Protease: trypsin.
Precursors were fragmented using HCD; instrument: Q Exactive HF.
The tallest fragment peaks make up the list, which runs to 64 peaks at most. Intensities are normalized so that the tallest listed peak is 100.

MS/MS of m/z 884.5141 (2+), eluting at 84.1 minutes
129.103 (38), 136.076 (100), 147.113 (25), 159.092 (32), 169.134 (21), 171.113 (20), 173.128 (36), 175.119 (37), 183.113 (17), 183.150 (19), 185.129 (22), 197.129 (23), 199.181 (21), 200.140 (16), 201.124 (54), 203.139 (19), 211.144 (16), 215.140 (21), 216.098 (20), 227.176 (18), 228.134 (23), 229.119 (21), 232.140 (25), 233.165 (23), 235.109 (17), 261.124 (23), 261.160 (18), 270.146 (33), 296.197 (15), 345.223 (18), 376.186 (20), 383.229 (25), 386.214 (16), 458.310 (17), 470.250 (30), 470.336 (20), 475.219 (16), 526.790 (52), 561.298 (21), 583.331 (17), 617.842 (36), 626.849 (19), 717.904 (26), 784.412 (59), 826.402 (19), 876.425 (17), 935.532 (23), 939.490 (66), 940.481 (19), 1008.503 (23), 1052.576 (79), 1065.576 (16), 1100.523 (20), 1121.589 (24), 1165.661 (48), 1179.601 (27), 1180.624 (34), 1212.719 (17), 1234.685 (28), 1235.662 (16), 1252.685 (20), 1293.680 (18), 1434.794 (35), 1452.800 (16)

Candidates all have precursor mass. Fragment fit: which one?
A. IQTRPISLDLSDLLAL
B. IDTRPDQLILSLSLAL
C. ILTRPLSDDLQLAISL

B fits best. Count of matched b and y ions: 2 for A, 11 for B and 3 for C.

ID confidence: 0.99
Marked peaks: 203.139: y2+; 229.119: b2+; 826.402: b7+; 939.490: b8+; 470.250: b8++; 1052.576: b9+; 526.790: b9++; 1165.661: b10+; 1252.685: b11+; 626.849: b11++; 1452.800: b13+; 185.129: y2-H2O+; 1234.685: b11-H2O+; 1235.662: b11-NH3+; 617.842: b11-H2O++; 1434.794: b13-H2O+; 717.904: b13-H2O++; 201.124: a2+